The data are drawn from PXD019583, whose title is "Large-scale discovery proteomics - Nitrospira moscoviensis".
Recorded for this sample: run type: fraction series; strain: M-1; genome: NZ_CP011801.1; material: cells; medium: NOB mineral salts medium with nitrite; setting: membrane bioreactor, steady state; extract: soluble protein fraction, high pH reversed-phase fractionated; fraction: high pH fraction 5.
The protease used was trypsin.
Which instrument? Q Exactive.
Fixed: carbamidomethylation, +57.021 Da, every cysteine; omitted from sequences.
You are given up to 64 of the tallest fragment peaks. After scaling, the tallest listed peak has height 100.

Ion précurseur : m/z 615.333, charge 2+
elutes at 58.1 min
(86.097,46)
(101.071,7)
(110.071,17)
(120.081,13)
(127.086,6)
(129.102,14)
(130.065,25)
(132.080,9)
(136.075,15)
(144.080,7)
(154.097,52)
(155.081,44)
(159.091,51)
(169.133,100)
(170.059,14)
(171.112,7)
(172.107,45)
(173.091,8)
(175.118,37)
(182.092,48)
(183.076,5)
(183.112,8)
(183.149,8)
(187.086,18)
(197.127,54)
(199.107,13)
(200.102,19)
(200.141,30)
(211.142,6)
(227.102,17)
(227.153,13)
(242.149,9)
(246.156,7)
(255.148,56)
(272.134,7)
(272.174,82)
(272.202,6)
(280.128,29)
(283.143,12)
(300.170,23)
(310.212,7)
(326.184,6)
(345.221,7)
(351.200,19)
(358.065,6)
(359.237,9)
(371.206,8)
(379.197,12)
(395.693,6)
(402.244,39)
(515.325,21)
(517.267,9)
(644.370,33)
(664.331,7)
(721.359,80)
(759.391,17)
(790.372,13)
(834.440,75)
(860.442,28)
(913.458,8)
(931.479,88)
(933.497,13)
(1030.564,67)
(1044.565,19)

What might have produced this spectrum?
QAPVIGFDINR
Estimated confidence: very high, 99%
Close rivals: n/a

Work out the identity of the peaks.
{"86.097": "imm(L/I)", "101.071": "a1", "120.081": "imm(F)", "172.107": "a2", "175.118": "y1", "182.092": "b2-18", "183.076": "b2-17", "200.102": "b2", "272.134": "y2-17", "280.128": "b3-17", "310.212": "internal PVI", "379.197": "b4-17", "402.244": "y3", "517.267": "y4", "664.331": "y5", "721.359": "y6", "834.440": "y7", "1030.564": "y9"}

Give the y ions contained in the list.
y1, y3, y4, y5, y6, y7 and y9.